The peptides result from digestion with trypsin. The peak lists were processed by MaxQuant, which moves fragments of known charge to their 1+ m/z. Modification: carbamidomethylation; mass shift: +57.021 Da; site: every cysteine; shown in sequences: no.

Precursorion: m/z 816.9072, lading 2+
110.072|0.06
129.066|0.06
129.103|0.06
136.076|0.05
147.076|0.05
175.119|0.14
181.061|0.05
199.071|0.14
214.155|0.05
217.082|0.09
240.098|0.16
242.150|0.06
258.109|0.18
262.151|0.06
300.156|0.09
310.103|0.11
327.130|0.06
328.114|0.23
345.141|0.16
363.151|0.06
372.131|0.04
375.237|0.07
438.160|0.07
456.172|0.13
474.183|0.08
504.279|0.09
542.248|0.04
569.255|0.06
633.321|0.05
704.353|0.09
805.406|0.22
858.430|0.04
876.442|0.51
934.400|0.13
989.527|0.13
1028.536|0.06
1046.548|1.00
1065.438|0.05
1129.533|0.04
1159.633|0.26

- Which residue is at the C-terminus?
  R (arginine).

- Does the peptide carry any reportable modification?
  No.

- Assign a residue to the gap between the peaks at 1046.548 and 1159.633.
  The two peaks differ by 113.085; this matches leucine or isoleucine (L/I), residue mass 113.084.

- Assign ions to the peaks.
  175.119: y1 +R | 262.151: y2 +S | 375.237: y3 +L | 504.279: y4 +E | 633.321: y5 +E | 704.353: y6 +A | 805.406: y7 +T | 876.442: y8 +A | 989.527: y9 +I | 1046.548: y10 +G | 1159.633: y11 +I | 217.082: b2 +ES | 474.183: b4 +EQ | 1129.533: b11 | 858.430: y8-H2O | 1028.536: y10-H2O | 199.071: b2-H2O | 328.114: b3-H2O | 456.172: b4-H2O | 569.255: b5-H2O | 214.155: internal QI-CO | 240.098: internal EQ-H2O | 242.150: internal QI | 258.109: internal EQ | 327.130: internal SEQ-H2O | 345.141: internal SEQ

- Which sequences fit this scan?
  ESEQIGIATAEELSR (confidence 98%)

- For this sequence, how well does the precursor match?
  The m/z calculates to 816.9074, so the error is -0.2 ppm.

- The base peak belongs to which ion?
  The ion at m/z 1046.548 is y10, corresponding to the last 10 residues (GIATAEELSR), charge 1+.

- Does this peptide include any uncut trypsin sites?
  Count: 0.

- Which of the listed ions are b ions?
  b2, b4 and b11.